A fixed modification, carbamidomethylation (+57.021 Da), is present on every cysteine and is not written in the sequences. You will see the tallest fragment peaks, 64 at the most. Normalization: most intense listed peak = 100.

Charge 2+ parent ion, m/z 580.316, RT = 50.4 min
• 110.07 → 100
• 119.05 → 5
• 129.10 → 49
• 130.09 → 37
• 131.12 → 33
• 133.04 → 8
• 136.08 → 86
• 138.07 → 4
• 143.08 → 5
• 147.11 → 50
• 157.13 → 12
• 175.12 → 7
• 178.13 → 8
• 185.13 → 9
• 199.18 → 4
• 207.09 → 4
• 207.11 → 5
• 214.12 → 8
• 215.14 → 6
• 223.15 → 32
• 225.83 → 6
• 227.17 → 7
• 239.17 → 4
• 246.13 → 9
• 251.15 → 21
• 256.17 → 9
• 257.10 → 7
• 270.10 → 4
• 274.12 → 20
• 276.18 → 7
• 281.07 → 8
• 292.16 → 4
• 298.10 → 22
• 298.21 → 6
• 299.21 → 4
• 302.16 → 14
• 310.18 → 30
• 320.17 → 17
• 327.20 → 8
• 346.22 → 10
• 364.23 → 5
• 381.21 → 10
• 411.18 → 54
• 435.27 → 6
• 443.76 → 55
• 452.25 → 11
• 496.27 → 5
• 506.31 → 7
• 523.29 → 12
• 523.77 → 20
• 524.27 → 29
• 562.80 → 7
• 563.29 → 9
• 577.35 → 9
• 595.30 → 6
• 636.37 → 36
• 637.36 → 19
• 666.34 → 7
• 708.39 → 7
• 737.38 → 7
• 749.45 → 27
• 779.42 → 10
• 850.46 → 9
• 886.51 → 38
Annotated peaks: 147.11 -> y1; 310.18 -> y2; 381.21 -> y3; 452.25 -> y4; 523.29 -> y5; 636.37 -> y6; 749.45 -> y7; 886.51 -> y8; 443.76 -> y8++; 523.77 -> y9++; 274.12 -> b2; 411.18 -> b3; 524.27 -> b4; 708.39 -> b6; 779.42 -> b7; 850.46 -> b8; 129.10 -> y1-H2O; 130.09 -> y1-NH3; 292.16 -> y2-H2O; 246.13 -> a2; 496.27 -> a4; 143.08 -> AA internal; 157.13 -> LA-CO internal; 185.13 -> LA internal; 199.18 -> IL-CO internal; 214.12 -> AAA internal; 223.15 -> HI-CO internal; 227.17 -> IL internal; 251.15 -> HI internal; 256.17 -> LAA internal; 270.10 -> CH-CO internal; 298.10 -> CH internal; 298.21 -> ILA internal; 327.20 -> LAAA internal; 364.23 -> HIL internal; 435.27 -> HILA internal; 110.07 -> immonium H; 133.04 -> immonium C(cam); 136.08 -> immonium Y
Top candidate: LCHILAAAYK - secure, 99%
Mods: only the fixed ones
Theoretical neutral mass: 1158.6220 Da
Share of listed intensity explained: 80%
Backbone bonds with an ion: 9 of 9
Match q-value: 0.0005
Protein match: SWI/SNF complex subunit SMARCC2 (SMARCC2, Q8TAQ2)
Location: 90-99
Termini: one end was not made by the enzyme
Residues whose order the peaks leave open: none

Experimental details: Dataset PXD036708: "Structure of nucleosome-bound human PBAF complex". This one is from Homo sapiens. Recorded for this sample: strain: Expi293F; material: purified recombinant PBAF complex bound to acetylated nucleosome; treatment: DSS cross-linking with ADP-BeF3. Proteins were digested with trypsin. MS/MS on Q Exactive, fragmentation by HCD.